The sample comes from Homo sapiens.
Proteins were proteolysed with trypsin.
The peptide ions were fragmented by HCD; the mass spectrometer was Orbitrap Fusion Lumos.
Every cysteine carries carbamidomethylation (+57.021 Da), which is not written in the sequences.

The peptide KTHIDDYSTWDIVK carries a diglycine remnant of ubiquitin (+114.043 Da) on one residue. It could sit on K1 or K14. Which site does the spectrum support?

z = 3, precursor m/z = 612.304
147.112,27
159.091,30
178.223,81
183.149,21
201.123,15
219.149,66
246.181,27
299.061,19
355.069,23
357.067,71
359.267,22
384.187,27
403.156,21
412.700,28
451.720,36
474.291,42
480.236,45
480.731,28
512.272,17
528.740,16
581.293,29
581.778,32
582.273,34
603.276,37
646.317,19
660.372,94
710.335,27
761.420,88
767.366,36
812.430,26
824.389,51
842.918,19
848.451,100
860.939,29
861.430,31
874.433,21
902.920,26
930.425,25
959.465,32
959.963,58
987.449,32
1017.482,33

The residue carrying it is K1: K(+114.04)THIDDYSTWDIVK. The fragment evidence, y5 at 660.372, y6 at 761.420 and y7 at 848.451, agrees with K1 but not with K14.

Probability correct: 99%
Assignments:
| m/z | ion |
|---|---|
| 147.112 | y1 |
| 159.091 | immonium W |
| 246.181 | y2 |
| 359.267 | y3 |
| 412.700 | b6 2+ |
| 474.291 | y4 |
| 528.740 | b8-H2O 2+ |
| 660.372 | y5 |
| 761.420 | y6 |
| 824.389 | b6 |
| 848.451 | y7 |
| 959.465 | a7 |
| 987.449 | b7 |